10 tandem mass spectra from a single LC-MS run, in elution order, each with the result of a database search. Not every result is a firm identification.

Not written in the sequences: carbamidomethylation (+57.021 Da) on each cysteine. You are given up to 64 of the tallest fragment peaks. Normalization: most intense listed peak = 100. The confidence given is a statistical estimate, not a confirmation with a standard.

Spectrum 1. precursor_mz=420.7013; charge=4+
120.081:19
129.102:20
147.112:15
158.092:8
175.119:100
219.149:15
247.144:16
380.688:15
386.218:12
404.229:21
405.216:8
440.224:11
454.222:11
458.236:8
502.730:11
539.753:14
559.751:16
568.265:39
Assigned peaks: 175.12 [y1 +R] | 380.69 [y6++] | 454.22 [y7++ +F] | 539.75 [y9++ +GN] | 568.27 [y10++ +G] | 458.24 [b5] | 158.09 [y1-NH3] | 502.73 [y8-NH3++] | 559.75 [y10-NH3++] | 440.22 [b5-H2O] | 120.08 [F immonium]
Proposed peptides: {"KGGQSSGGNFANDRER": "90%"}
Mass error: -0.6 ppm

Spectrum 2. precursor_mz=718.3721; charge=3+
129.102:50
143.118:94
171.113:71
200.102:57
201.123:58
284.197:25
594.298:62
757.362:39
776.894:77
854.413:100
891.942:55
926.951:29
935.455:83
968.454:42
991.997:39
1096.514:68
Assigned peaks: 594.30 [y5] | 757.36 [y6 +Y] | 854.41 [y7 +P] | 968.45 [y8 +N] | 1096.51 [y9 +Q] | 776.89 [y14++] | 891.94 [y16++ +TE] | 935.46 [y17++ +S] | 992.00 [y18++ +L] | 171.11 [b2 +GL] | 284.20 [b3 +L] | 926.95 [y17-NH3++] | 143.12 [a2] | 201.12 [int(LS)]
Proposed peptides: {"GLLSTESGALKQNPYGFNTR": "90%"}
Mass error: +1.5 ppm

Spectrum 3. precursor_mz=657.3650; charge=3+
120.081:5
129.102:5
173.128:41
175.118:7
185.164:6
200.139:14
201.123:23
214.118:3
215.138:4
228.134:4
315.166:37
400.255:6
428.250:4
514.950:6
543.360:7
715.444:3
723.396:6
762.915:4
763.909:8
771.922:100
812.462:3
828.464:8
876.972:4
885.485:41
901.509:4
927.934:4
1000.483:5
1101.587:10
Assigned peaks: 175.12 [y1 +R] | 543.36 [y5] | 812.46 [y8 +PGD] | 723.40 [y13++] | 771.92 [y14++ +P] | 828.46 [y15++ +I] | 885.49 [y16++ +N] | 201.12 [b2 +TV] | 315.17 [b3 +N] | 428.25 [b4 +I] | 762.92 [y14-H2O++] | 876.97 [y16-NH3++] | 173.13 [a2] | 400.26 [a4] | 200.14 [int(NI-CO)] | 214.12 [int(VN)] | 228.13 [int(NI)]
Proposed peptides: {"TVNIPSYQVRPGDVVAVR": "90%"}
Mass error: -0.7 ppm

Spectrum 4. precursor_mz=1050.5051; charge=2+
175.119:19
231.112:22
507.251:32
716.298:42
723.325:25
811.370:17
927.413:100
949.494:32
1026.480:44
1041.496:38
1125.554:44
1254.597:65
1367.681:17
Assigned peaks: 175.12 [y1 +R] | 507.25 [y5] | 723.33 [y7 +TD] | 927.41 [y9 +GF] | 1026.48 [y10 +V] | 1125.55 [y11 +V] | 1254.60 [y12 +E] | 1367.68 [y13 +I] | 716.30 [b6-NH3] | 1041.50 [precursor-H2O++]
Proposed peptides: {"QFNQNTIEVVGFTDSTGSR": "90%"}
Mass error: +1.8 ppm

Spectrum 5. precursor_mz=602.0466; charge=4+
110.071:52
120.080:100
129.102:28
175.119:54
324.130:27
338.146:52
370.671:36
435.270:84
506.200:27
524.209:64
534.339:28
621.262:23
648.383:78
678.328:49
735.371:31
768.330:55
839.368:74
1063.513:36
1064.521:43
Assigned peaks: 175.12 [y1 +R] | 435.27 [y3 +FI] | 534.34 [y4 +V] | 648.38 [y6 +GG] | 1063.51 [y10] | 338.15 [b3 +AEH] | 524.21 [b5 +AD] | 621.26 [b6 +P] | 768.33 [b7 +F] | 839.37 [b8 +A] | 506.20 [b5-H2O] | 324.13 [int(HAD)] | 110.07 [H immonium] | 120.08 [F immonium] | 1064.52 [y10 M+1]
Proposed peptides: {"AEHADPFAVLGPHDDGQGGVFIR": "90%"}
Mass error: +0.5 ppm

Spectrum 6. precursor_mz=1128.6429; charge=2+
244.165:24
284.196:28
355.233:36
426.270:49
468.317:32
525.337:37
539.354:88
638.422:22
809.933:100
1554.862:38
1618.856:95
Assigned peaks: 244.17 [y2 +PK] | 1618.86 [y16] | 809.93 [y16++] | 284.20 [b3 +AVL] | 468.32 [b5 +IA] | 539.35 [b6 +A] | 638.42 [b7 +V] | 1554.86 [y16-CH4SO] | 355.23 [int(IAAV)]
Proposed peptides: {"AVLIAAVPPLM(ox)VQTPGNPGGLPK": "60%"}

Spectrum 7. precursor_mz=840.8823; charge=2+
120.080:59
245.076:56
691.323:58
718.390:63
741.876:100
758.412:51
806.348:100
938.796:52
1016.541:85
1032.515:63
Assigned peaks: 691.32 [y6] | 806.35 [y7 +D] | 1032.52 [y9 +LL] | 245.08 [b2 +DE] | 120.08 [F immonium]
Proposed peptides: {"DEFGAELLDGGPWM(ox)K": "90%"}
Mass error: -0.0 ppm

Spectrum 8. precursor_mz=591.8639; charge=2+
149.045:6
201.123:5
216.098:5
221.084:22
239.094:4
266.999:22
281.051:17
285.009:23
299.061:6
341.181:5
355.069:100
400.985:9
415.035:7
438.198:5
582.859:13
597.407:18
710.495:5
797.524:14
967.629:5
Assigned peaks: 597.41 [y5] | 710.50 [y6 +L] | 797.52 [y7 +S] | 967.63 [y9 +GL] | 216.10 [b2 +QS] | 582.86 [precursor-H2O++]
Proposed peptides: {"QSGLSLPLLVR": "90%"}
Mass error: +0.0 ppm

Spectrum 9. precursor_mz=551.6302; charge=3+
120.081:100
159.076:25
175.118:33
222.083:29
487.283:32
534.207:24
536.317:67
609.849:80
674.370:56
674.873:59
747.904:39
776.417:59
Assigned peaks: 175.12 [y1 +R] | 536.32 [y10++] | 609.85 [y11++ +F] | 674.37 [y12++ +E] | 747.90 [y13++ +F] | 776.42 [y14++ +G] | 159.08 [b2 +TG] | 120.08 [F immonium] | 674.87 [y12++ M+1]
Proposed peptides: {"TGFEFVLAGVVDSRR": "90%"}
Mass error: +0.3 ppm

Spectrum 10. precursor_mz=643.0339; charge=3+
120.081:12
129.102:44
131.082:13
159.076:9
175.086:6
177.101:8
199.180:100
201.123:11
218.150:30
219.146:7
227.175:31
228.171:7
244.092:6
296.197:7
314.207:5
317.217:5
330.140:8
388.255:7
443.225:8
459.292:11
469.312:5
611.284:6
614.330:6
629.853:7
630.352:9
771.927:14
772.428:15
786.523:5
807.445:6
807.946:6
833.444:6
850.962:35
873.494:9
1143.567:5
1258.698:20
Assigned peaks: 317.22 [y3 +AVK] | 807.45 [y15++] | 850.96 [y16++ +S] | 227.18 [b2 +IL] | 314.21 [b3 +S] | 129.10 [y1-H2O] | 228.17 [y2-H2O] | 296.20 [b3-H2O] | 199.18 [a2] | 201.12 [int(LS)] | 807.95 [y15++ M+1]
Proposed peptides: {"ILSLLEAEATDARINAVK": "60%"}

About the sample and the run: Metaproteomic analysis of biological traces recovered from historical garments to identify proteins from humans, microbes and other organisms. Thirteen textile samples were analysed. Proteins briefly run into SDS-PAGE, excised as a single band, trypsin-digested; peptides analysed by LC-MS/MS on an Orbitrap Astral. Sample conditions: material: biological traces on historical clothing; extract: SDS-PAGE single band, trypsin digest. The digest was prepared with trypsin. For these measurements the instrument was Orbitrap Astral.